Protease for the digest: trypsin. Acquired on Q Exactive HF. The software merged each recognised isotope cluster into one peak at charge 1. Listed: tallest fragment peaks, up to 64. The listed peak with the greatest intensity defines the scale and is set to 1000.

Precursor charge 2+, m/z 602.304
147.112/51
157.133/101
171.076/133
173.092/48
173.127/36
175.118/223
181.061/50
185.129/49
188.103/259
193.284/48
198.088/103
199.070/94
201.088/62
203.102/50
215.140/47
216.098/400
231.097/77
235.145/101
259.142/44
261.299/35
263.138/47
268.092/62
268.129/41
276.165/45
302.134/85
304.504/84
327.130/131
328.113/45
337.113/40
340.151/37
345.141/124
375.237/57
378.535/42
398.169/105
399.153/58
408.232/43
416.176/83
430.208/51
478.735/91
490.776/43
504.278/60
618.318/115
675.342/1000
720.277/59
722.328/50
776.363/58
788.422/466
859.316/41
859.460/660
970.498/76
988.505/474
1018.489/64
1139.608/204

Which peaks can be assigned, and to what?
175.12 → y1
276.17 → y2
375.24 → y3
504.28 → y4
618.32 → y5
675.34 → y6
788.42 → y7
859.46 → y8
988.51 → y9
216.10 → b2
345.14 → b3
416.18 → b4
259.14 → y2-NH3
970.50 → y9-H2O
198.09 → b2-H2O
199.07 → b2-NH3
327.13 → b3-H2O
328.11 → b3-NH3
398.17 → b4-H2O
399.15 → b4-NH3
188.10 → a2
157.13 → int AI-CO
173.09 → int EA-CO
185.13 → int AI
201.09 → int EA
203.10 → int TE-CO
231.10 → int TE
302.13 → int TEA

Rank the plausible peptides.
  NTEAIGNEVTR	confident

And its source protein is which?
Phosphatidylinositol 4-kinase alpha (PI4KA, P42356), residues 1564 to 1574.

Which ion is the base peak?
The ion y6 accounts for m/z 675.342: the last 6 residues (GNEVTR), charge 1+.

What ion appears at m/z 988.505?
m/z 988.505 is labelled y9, which refers to the last 9 residues (EAIGNEVTR), charge 1+.

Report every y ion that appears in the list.
y1, y2, y3, y4, y5, y6, y7, y8 and y9.